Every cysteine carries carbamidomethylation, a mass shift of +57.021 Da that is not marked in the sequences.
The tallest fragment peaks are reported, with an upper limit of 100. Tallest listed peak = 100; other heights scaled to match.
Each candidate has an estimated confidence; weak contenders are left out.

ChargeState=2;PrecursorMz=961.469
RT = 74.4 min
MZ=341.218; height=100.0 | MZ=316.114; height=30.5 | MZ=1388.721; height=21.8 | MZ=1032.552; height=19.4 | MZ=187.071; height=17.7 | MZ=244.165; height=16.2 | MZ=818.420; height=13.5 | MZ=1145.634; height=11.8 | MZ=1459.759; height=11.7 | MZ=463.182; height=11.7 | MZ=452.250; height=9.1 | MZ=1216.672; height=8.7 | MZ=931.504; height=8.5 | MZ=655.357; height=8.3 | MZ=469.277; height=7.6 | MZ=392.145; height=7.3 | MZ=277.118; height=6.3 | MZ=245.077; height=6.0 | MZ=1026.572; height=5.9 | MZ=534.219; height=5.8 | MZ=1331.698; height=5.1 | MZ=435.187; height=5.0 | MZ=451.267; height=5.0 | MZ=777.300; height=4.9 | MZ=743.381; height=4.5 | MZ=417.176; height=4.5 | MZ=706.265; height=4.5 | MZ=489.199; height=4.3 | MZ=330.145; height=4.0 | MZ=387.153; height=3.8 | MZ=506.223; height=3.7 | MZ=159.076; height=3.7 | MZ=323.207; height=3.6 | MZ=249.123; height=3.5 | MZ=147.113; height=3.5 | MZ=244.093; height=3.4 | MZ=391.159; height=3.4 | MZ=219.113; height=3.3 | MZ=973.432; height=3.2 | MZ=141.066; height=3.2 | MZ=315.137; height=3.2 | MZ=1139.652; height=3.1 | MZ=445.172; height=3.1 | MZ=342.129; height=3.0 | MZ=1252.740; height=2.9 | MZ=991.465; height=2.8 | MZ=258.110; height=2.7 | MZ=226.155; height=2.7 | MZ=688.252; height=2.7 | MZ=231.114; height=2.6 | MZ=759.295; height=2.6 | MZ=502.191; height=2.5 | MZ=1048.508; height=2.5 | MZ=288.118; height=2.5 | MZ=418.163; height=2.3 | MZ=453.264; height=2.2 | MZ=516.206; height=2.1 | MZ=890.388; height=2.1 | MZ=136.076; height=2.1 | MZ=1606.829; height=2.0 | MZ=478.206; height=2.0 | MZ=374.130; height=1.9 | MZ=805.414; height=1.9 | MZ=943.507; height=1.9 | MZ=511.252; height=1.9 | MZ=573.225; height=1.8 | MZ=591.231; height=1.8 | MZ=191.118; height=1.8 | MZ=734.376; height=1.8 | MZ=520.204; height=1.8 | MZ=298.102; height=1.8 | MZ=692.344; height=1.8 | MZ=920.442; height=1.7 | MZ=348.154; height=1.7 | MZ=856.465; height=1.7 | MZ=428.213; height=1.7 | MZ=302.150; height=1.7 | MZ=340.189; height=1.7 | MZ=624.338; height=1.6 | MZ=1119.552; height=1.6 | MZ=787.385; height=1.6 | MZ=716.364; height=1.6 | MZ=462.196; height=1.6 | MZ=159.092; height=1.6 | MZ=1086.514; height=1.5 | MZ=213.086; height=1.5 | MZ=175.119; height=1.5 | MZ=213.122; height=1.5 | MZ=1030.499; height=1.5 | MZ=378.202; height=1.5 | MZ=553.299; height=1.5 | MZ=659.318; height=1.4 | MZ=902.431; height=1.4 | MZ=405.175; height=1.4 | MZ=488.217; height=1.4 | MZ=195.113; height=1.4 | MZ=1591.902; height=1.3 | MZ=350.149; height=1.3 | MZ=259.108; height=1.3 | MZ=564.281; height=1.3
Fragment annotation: 147.113 (y1+ +K); 244.165 (y2+ +P); 341.218 (y3+ +P); 469.277 (y4+ +Q); 655.357 (y5+ +W); 818.420 (y6+ +Y); 931.504 (y7+ +L); 1032.552 (y8+ +T); 1145.634 (y9+ +L); 1216.672 (y10+ +A); 1331.698 (y11+ +D); 1388.721 (y12+ +G); 1459.759 (y13+ +A); 1606.829 (y14+ +F); 187.071 (b2+ +AD); 316.114 (b3+ +E); 463.182 (b4+ +F); 534.219 (b5+ +A); 706.265 (b7+ +GD); 777.300 (b8+ +A); 890.388 (b9+ +L); 226.155 (y2-H2O+); 323.207 (y3-H2O+); 451.267 (y4-H2O+); 452.250 (y4-NH3+); 298.102 (b3-H2O+); 445.172 (b4-H2O+); 516.206 (b5-H2O+); 573.225 (b6-H2O+); 688.252 (b7-H2O+); 759.295 (b8-H2O+); 973.432 (b10-H2O+); 1086.514 (b11-H2O+); 159.076 (a2+); 288.118 (a3+); 435.187 (a4+); 506.223 (a5+); 191.118 (int(FA-CO)); 195.113 (int(PP)); 219.113 (int(FA)); 244.093 (int(AGD)); 245.077 (int(DE)); 249.123 (int(EF-CO)); 259.108 (int(EF-H2O)); 277.118 (int(EF)); 330.145 (int(EFA-H2O)); 348.154 (int(EFA)); 350.149 (int(YW)); 378.202 (int(TLY)); 391.159 (int(FAGD)); 392.145 (int(DEF)); 405.175 (int(EFAG)); 478.206 (int(YWQ)); 564.281 (int(TLYW)); 136.076 (immonium Y); 159.092 (immonium W)
Interpretation: ADEFAGDALTLYWQPPK (secure)
Monoisotopic mass: 1920.9258 Da
Intensity explained: 81%
Bond coverage: 15 of 16
Protein match: non-specific serine/threonine protein kinase (PSYICH_LOCUS4557, A0A9P0CR31)
Position in protein: 6620-6636
Taxon: Psylliodes chrysocephalus
Precursor neutral mass: 1920.923 Da

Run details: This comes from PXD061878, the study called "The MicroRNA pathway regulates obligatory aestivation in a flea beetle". The sample was sourced from Psylliodes chrysocephalus. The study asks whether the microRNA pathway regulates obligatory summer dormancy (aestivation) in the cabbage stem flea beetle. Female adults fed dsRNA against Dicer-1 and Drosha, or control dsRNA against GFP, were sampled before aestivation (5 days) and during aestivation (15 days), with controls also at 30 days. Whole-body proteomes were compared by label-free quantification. Protease: trypsin. Which instrument and fragmentation? Q Exactive and HCD.